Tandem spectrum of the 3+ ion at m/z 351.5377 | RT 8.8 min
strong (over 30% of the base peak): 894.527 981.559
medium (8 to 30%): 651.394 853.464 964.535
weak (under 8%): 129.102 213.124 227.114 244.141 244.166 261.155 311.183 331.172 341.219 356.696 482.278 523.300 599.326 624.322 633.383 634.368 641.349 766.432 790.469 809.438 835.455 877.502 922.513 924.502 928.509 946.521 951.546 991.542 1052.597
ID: ASSRPGRPPK
Confidence in the match: firm, 99%
Mods: none
Elemental formula: C44H77N17O13
Share of listed intensity explained: 79%
Bonds covered: 5 of 9
Organism: Homo sapiens
Observed mass: 1051.591 Da
Order taken from the database: S3-R4, P5-R7, P9-K10
Explained peaks: 129.10 = y1-18 | 244.14 = int. SR | 244.17 = y2 | 311.18 = int. RPG | 331.17 = int. SSR | 341.22 = y3 | 356.70 = b7^2+ | 482.28 = y9-18^2+ | 634.37 = y6-17 | 651.39 = y6 | 790.47 = y7-17 | 809.44 = b8 | 877.50 = y8-17 | 894.53 = y8 | 964.54 = y9-17 | 981.56 = y9 | 1052.60 = precursor

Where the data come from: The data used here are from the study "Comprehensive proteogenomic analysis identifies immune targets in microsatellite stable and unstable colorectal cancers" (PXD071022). Sampled organism(s): Homo sapiens. Experimental condition: material: primary tumor tissue (colon); clinical group: colorectal adenocarcinoma; extract: HLA class I peptides (W6/32 immunoprecipitation). No protease digestion was performed before the peptides were measured. The instrument in this experiment was Orbitrap Ascend.